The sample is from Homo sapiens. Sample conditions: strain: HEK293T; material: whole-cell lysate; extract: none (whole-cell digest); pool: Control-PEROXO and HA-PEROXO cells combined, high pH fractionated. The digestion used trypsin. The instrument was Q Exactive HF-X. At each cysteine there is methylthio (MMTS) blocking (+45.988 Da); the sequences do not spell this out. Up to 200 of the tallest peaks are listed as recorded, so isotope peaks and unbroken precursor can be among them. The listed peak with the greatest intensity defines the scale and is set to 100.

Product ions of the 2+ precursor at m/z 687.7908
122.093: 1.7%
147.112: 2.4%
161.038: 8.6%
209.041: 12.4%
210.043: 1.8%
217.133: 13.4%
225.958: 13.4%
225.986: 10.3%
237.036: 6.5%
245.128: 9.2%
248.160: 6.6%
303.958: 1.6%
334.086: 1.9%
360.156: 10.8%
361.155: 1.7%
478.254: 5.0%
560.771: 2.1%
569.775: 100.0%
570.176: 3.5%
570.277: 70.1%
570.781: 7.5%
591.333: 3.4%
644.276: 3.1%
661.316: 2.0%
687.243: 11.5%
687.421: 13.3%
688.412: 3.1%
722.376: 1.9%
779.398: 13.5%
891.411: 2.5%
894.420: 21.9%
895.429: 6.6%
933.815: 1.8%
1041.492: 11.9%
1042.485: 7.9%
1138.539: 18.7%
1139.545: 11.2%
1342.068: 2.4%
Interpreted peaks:
ion	m/z
y10++	569.775
y10++ isotope	570.277
y8	894.420
y10	1138.539
y7	779.398
int(PF-CO)	217.133
a2	209.041
y9	1041.492
y10 isotope	1139.545
int(PFD)	360.156
int(PF)	245.128
y10++ 2nd isotope	570.781
y2	248.160
y8 isotope	895.429
b2	237.036
y4	478.254
y5	591.333
y11++	644.276
y1	147.112
y10-H2O++	560.771
y6	722.376
b3	334.086
a2 isotope	210.043
Ranked matches:
#1 SCPFDGMITETK - secure
Modifications: only the fixed ones
Chemical formula: C57H91N13O20S3
Theoretical neutral mass: 1373.5665 Da
Error: +0.4 ppm
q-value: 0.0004
Protein match: T-complex protein 1 subunit theta (CCT8, P50990)
Residues: 243-254
Taxon: Homo sapiens
Peptide ends: one end was not made by the enzyme
Order not fixed by the main ion series: T9-E10